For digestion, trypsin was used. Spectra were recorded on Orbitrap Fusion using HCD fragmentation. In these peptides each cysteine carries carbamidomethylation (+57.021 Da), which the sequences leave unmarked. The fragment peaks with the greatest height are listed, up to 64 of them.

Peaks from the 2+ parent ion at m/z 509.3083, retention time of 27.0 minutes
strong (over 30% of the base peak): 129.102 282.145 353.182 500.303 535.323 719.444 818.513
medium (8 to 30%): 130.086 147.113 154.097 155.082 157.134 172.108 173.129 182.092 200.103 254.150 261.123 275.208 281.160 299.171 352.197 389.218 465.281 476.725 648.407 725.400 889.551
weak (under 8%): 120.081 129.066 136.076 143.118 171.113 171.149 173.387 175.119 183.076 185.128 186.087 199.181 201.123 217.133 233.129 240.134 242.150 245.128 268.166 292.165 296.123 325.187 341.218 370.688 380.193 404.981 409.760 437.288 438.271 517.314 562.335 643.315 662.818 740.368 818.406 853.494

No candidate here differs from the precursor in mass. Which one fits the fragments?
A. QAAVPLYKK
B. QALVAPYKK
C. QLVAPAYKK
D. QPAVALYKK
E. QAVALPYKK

The answer is E, QAVALPYKK.

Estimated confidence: secure, 99%
Annotated peaks:
* 147.113 = y1
* 275.208 = y2
* 438.271 = y3
* 535.323 = y4
* 268.166 = y4 2+
* 648.407 = y5
* 719.444 = y6
* 818.513 = y7
* 409.760 = y7 2+
* 889.551 = y8
* 200.103 = b2
* 299.171 = b3
* 129.102 = y1-H2O
* 130.086 = y1-NH3
* 517.314 = y4-H2O
* 182.092 = b2-H2O
* 183.076 = b2-NH3
* 281.160 = b3-H2O
* 282.145 = b3-NH3
* 352.197 = b4-H2O
* 353.182 = b4-NH3
* 465.281 = b5-H2O
* 562.335 = b6-H2O
* 725.400 = b7-H2O
* 853.494 = b8-H2O
* 172.108 = a2
* 500.303 = precursor-H2O 2+
* 143.118 = int. AV-CO
* 157.134 = int. AL-CO
* 171.113 = int. AV
* 185.128 = int. AL
* 233.129 = int. PY-CO
* 242.150 = int. AVA
* 261.123 = int. PY
* 292.165 = int. YK
* 389.218 = int. PYK
* 136.076 = imm(Y)